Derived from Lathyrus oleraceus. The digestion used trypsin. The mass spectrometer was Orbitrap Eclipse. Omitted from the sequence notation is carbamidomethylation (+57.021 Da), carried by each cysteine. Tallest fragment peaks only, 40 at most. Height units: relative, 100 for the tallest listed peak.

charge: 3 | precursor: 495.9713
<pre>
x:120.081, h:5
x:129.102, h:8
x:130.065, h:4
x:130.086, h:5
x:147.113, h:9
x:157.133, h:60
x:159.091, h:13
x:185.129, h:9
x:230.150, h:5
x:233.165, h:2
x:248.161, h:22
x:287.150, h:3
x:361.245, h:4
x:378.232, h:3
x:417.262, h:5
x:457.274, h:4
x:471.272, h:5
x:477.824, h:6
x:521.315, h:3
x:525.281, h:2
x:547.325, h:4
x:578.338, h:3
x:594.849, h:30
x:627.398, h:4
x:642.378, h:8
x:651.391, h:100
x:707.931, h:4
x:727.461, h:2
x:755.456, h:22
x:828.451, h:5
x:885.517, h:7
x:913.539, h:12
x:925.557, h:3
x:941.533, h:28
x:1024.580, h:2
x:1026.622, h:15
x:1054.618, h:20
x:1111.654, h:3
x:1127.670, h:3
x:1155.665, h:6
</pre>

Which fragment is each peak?
147.113 -> y(1) | 248.161 -> y(2) | 361.245 -> y(3) | 547.325 -> y(4) | 885.517 -> y(7) | 521.315 -> y(8)^2 | 594.849 -> y(9)^2 | 651.391 -> y(10)^2 | 707.931 -> y(11)^2 | 185.129 -> b(2) | 129.102 -> y(1)-H2O | 130.086 -> y(1)-NH3 | 230.150 -> y(2)-H2O | 157.133 -> a(2) | 417.262 -> internal LFR | 525.281 -> internal PLQW | 120.081 -> immonium F | 159.091 -> immonium W

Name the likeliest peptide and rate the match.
{"AILFRPLQWITK": "99%"}

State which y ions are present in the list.
y1, y2, y3, y4, y7, y8, y9, y10 and y11.

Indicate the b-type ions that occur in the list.
b2.

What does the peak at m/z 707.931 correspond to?
m/z 707.931 is assigned as y(11)^2, that is, the last 11 residues (ILFRPLQWITK), charge 2+.